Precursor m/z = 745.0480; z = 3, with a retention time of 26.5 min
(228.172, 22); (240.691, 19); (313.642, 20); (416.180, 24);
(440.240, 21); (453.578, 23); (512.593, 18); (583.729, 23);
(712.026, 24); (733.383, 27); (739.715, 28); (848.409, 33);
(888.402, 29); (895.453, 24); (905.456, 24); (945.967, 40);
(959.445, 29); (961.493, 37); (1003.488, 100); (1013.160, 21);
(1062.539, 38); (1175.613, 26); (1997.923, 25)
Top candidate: VKDTGGSQDVALTIDKSQNEK 90%
Mods: none
Formula: C92H157N27O37
Explained intensity: 59%
Cleavages seen: 10 of 20
Organism: Chaetomium thermophilum
Neutral mass: 2232.122 Da
Residues the ladder does not order: G5-D9, V10-A11, K16-K21
Ions assigned: 733.383 y6, 848.409 y7, 961.493 y8, 1062.539 y9, 1175.613 y10, 895.453 y17^2, 945.967 y18^2, 1003.488 y19^2, 712.026 y20^3, 228.172 b2, 888.402 b9

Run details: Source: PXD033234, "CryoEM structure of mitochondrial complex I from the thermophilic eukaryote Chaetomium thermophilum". The sample was prepared from Thermochaetoides thermophila. Sample details: material: purified mitochondrial complex I. The digestion used trypsin. MS2 spectra: HCD, acquired on Orbitrap Fusion Lumos.